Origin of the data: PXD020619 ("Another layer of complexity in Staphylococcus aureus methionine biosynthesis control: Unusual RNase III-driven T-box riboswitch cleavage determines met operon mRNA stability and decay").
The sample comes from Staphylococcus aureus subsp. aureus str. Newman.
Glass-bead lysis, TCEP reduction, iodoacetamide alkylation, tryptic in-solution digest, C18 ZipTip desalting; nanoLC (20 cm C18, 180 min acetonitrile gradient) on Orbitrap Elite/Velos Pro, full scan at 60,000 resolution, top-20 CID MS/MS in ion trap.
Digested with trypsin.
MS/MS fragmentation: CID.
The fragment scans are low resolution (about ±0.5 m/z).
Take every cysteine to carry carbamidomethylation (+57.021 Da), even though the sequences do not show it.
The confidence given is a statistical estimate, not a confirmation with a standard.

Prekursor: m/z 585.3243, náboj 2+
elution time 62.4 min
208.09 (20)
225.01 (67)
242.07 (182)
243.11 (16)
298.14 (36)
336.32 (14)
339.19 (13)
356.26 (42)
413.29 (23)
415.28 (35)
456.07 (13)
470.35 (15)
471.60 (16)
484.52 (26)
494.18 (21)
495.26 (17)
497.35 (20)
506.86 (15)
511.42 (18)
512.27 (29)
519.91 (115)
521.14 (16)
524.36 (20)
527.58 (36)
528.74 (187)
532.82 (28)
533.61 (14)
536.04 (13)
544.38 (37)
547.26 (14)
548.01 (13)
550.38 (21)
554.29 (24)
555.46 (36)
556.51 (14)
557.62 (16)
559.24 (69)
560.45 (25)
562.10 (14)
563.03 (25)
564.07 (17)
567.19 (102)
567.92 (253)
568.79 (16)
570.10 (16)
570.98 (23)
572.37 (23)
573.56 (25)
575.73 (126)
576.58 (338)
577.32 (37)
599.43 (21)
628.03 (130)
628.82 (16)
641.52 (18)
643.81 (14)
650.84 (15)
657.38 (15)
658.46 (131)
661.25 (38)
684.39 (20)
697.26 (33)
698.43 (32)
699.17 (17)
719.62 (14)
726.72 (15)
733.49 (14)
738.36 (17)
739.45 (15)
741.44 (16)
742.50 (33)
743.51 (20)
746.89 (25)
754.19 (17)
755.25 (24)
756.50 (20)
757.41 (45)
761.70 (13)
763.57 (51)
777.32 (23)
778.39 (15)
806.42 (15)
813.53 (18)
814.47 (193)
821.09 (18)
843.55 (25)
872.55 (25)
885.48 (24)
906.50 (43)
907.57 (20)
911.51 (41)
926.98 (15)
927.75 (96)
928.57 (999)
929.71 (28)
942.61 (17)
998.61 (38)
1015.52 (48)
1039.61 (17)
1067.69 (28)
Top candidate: IQNGVNEFIK(+8.01) - secure
Monoisotopic mass: 1168.6332 Da
Precursor error: +0.7 ppm
Matched intensity: 51%
Backbone bonds with an ion: 8 of 9
Protein match: Peptidase M20 domain-containing protein 2 (NWMN_2037, A0A0H3KI11)
Organism: Staphylococcus aureus
Residues whose order the peaks leave open: F8-I9
Peak assignments: 242.07 [b2] | 356.26 [b3] | 413.29 [b4] | 415.28 [y3] | 512.27 [b5] | 519.91 [y9-18(2+)] | 528.74 [y9(2+)] | 544.38 [y4] | 576.58 [prec-18(2+)] | 658.46 [y5] | 757.41 [y6] | 814.47 [y7] | 885.48 [b8-17] | 911.51 [y8-17] | 928.57 [y8] | 929.71 [y8 M+1] | 998.61 [b9-17] | 1015.52 [b9]